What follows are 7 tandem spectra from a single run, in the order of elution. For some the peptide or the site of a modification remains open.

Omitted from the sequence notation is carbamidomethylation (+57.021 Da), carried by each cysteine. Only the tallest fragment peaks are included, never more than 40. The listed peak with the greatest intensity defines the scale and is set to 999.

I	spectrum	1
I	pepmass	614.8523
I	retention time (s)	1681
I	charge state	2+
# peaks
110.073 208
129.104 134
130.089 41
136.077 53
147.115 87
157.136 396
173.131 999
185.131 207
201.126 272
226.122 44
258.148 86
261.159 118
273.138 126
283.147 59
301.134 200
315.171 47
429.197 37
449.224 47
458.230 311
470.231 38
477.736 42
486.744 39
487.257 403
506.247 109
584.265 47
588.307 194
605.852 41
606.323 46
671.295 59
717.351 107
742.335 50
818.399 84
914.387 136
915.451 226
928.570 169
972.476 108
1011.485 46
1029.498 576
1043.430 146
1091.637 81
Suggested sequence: HYGALQGLNKK
Confidence: 90%
Peak identities: 147.115 [y1+] | 928.570 [y9+] | 1091.637 [y10+] | 301.134 [b2+] | 429.197 [b4+] | 129.104 [y1-H2O+] | 130.089 [y1-NH3+] | 273.138 [a2+] | 605.852 [precursor-H2O++] | 110.073 [immonium H] | 136.077 [immonium Y]

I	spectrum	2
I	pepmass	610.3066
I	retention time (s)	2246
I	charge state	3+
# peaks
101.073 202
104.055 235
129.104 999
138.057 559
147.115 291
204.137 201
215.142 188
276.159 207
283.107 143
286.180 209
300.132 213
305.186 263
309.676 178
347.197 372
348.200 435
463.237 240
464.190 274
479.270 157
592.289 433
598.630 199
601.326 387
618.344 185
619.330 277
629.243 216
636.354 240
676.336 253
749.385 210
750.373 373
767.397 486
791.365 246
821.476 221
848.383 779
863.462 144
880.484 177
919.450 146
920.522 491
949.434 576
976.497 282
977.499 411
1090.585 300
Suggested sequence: QGIHTVMLTGDNEQTGK
Confidence: 99%
Peak identities: 147.115 [y1+] | 204.137 [y2+] | 305.186 [y3+] | 676.336 [y6+] | 791.365 [y7+] | 848.383 [y8+] | 949.434 [y9+] | 636.354 [b6+] | 767.397 [b7+] | 880.484 [b8+] | 129.104 [y1-H2O+] | 618.344 [b6-H2O+] | 619.330 [b6-NH3+] | 309.676 [b6-H2O++] | 749.385 [b7-H2O+] | 750.373 [b7-NH3+] | 863.462 [b8-NH3+] | 101.073 [a1+] | 215.142 [LT internal] | 104.055 [immonium M]

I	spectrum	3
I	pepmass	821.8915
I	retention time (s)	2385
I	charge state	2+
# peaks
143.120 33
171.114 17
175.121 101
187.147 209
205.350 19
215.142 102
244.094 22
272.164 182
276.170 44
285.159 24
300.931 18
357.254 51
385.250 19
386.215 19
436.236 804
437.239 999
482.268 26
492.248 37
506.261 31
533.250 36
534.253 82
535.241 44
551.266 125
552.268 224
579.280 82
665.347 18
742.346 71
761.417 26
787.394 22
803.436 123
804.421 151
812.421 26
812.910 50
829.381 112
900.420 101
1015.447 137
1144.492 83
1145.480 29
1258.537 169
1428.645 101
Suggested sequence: TLGLNEDASYSSETR
Confidence: 99%
Peak identities: 175.121 [y1+] | 276.170 [y2+] | 492.248 [y4+] | 579.280 [y5+] | 742.346 [y6+] | 829.381 [y7+] | 900.420 [y8+] | 1015.447 [y9+] | 1144.492 [y10+] | 1258.537 [y11+] | 1428.645 [y13+] | 215.142 [b2+] | 272.164 [b3+] | 385.250 [b4+] | 482.268 [b5-NH3+] | 187.147 [a2+] | 357.254 [a4+] | 285.159 [GLN internal]

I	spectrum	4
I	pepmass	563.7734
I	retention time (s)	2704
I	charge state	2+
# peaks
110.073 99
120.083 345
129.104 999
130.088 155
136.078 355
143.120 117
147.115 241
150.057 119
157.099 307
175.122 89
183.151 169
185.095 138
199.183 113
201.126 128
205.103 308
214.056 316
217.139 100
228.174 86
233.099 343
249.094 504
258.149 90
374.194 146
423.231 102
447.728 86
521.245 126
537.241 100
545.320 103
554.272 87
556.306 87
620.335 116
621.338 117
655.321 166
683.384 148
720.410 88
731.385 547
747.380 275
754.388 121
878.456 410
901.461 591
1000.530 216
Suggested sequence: TM[Oxidation]FPLGGMEK
Confidence: 85%
Peak identities: 147.115 [y1+] | 521.245 [y5+] | 731.385 [y7+] | 878.456 [y8+] | 249.094 [b2+] | 129.104 [y1-H2O+] | 130.088 [y1-NH3+] | 258.149 [y2-H2O+] | 185.095 [b2-CH4SO+] | 120.083 [immonium F]

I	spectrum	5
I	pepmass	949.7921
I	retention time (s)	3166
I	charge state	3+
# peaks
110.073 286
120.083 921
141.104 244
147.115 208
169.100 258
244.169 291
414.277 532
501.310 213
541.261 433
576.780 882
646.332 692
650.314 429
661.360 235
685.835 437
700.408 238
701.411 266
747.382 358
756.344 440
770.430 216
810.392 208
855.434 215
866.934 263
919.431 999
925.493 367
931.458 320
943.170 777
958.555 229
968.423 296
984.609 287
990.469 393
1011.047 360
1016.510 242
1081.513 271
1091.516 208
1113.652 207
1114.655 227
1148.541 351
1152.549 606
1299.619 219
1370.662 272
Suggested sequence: TATHMVDPDIAFALDTGTAGDTPGM[Oxidation]TPK
Confidence: 99%
Peak identities: 147.115 [y1+] | 244.169 [y2+] | 646.332 [y6+] | 747.382 [y7+] | 919.431 [y9+] | 990.469 [y10+] | 1091.516 [y11+] | 1148.541 [y12+] | 756.344 [b7+] | 968.423 [b9+] | 1081.513 [b10+] | 541.261 [b10++] | 1152.549 [b11+] | 576.780 [b11++] | 1299.619 [b12+] | 650.314 [b12++] | 1370.662 [b13+] | 685.835 [b13++] | 855.434 [y9-CH4SO+] | 931.458 [y19-H2O++] | 110.073 [immonium H] | 120.083 [immonium F]

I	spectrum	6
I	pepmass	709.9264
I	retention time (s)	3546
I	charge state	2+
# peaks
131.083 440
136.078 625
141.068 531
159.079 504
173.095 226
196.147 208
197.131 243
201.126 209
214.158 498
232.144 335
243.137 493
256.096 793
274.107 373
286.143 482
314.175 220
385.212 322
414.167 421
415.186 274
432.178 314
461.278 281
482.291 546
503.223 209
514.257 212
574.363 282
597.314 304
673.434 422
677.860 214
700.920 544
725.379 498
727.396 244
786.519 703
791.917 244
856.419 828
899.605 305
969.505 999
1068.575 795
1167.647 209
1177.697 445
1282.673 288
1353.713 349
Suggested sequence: QIDYIIVLGSGIK
Confidence: 99%
Peak identities: 461.278 [y5+] | 574.363 [y6+] | 673.434 [y7+] | 786.519 [y8+] | 899.605 [y9+] | 1177.697 [y11+] | 503.223 [b4-NH3+] | 214.158 [a2+] | 700.920 [precursor-H2O++] | 136.078 [immonium Y]

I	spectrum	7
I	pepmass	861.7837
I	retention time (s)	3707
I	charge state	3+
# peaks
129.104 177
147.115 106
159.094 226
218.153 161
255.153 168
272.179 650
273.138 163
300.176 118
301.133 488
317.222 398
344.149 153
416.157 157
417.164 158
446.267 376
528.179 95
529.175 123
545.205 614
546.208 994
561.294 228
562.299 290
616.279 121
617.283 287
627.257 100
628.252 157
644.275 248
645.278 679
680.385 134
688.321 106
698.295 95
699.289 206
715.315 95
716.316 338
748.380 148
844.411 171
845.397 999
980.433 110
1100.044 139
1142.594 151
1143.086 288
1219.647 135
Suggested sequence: WIDTSELQVIESHLTGEADAIQK
Confidence: 60%
Peak identities: 147.115 [y1+] | 300.176 [b2+] | 845.397 [b7+] | 272.179 [a2+] | 159.094 [immonium W]

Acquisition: The sample: material: bacterial cells; medium: meat simulation medium; time: exponential growth phase. The protease here was trypsin. The instrument was Q Exactive HF-X, and the fragmentation method was HCD.